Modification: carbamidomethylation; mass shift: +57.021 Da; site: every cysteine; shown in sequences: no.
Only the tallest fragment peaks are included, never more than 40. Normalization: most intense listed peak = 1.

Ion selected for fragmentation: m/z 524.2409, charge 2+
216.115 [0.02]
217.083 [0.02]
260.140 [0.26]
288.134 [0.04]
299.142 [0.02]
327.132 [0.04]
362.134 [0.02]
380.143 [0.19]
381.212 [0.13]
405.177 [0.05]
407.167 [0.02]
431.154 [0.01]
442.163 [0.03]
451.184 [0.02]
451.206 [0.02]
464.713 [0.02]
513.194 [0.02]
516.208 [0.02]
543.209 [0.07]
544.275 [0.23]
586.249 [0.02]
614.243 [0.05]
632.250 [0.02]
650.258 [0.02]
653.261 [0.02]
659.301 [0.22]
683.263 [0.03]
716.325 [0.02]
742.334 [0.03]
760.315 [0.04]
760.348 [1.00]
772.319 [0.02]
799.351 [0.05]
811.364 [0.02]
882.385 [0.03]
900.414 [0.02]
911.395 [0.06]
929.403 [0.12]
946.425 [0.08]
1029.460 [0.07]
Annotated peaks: 217.083 is internal TD, 260.140 is a2, 288.134 is b2, 327.132 is internal YY, 362.134 is internal TDY-H2O, 380.143 is internal TDY, 381.212 is y3, 442.163 is internal DYY, 464.713 is y7-H2O++, 513.194 is internal DYYA, 543.209 is internal TDYY, 544.275 is y4, 659.301 is y5, 742.334 is y6-H2O, 760.348 is y6, 929.403 is y7-NH3, 946.425 is y7
Likeliest peptide: TWTDYYAK, 0.99
Modifications: none | Matched intensity: 79% | Protein match: Sulfatase (Amuc_1074, B2UR15) | Protein's organism: Akkermansia muciniphila | Measured neutral mass: 1046.467 Da | Order not fixed by the main ion series: Y6-K8

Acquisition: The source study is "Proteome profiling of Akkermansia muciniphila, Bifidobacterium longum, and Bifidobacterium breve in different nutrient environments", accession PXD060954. Organism(s): Akkermansia muciniphila ATCC BAA-835. Sample details: strain: ATCC BAA-835; treatment: monoculture; medium: BHI base medium; material: cell pellet; time: 24 h. Digest: trypsin. Analysis was carried out on timsTOF Pro.